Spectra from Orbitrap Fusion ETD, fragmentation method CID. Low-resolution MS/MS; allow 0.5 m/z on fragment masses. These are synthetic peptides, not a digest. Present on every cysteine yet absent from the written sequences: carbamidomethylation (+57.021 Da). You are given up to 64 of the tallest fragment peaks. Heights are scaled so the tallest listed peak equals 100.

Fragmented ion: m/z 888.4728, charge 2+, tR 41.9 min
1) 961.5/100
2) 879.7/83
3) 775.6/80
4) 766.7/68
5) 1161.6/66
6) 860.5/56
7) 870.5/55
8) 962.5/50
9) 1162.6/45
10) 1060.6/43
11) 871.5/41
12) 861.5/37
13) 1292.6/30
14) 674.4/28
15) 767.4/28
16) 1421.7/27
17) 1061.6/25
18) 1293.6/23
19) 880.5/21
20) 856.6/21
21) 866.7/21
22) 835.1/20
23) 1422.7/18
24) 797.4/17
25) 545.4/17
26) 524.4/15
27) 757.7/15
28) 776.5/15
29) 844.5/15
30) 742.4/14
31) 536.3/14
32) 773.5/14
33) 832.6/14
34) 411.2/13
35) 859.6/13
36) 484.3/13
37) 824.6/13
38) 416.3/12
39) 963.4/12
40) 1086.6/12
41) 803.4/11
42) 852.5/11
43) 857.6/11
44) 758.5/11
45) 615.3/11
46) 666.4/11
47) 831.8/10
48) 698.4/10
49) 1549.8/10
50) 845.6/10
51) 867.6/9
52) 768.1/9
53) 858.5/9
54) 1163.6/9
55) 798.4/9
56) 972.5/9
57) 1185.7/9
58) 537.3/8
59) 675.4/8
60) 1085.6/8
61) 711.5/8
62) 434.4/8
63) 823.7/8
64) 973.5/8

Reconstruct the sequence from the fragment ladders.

With a charge of 2+, the precursor at m/z 888.4728 amounts to 1774.931 Da as a neutral molecule.

Beginning at water plus a proton (19.018), read the y ions from the C-terminus:
y ion 416.3: +397.3 = unidentified residues
y ion 545.4: +129.1 = E
y ion 674.4: +129.0 = E
y ion 860.5: +186.1 = W
y ion 961.5: +101.0 = T
y ion 1060.6: +99.1 = V
y ion 1161.6: +101.0 = T
y ion 1292.6: +131.0 = M
y ion 1421.7: +129.1 = E
y ion 1549.8: +128.1 = K/Q
Going from the last y ion to the whole peptide (MH+): 226.1 = a gap that fits E + P, or L/I + L/I (order open)

Series: b; read from: N-terminus; start: a proton (1.007):
b ion 484.3: +483.3 = unidentified residues
b ion 615.3: +131.0 = M

Combined: <226.1>(K/Q)EMTVTWEE<397.3>. These steps give only the mass of each gap.

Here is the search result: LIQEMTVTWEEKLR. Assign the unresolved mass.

226.1 = LI (calculated 226.168)
397.3 = KLR (calculated 397.280)
Calculated mass 1774.929 Da; observed 1774.931 Da.

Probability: 99%
Annotated peaks: 416.3 [y3], 484.3 [b4], 545.4 [y4], 615.3 [b5], 674.4 [y5], 675.4 [y5 isotope], 698.4 [b6-H2O], 711.5 [y11 2+], 775.6 [y12 2+], 797.4 [b7-H2O], 860.5 [y6], 861.5 [y6 isotope], 879.7 [precursor-H2O 2+], 961.5 [y7], 962.5 [y7 isotope], 1060.6 [y8], 1061.6 [y8 isotope], 1085.6 [b9-NH3], 1161.6 [y9], 1162.6 [y9 isotope], 1292.6 [y10], 1293.6 [y10 isotope], 1421.7 [y11], 1422.7 [y11 isotope], 1549.8 [y12]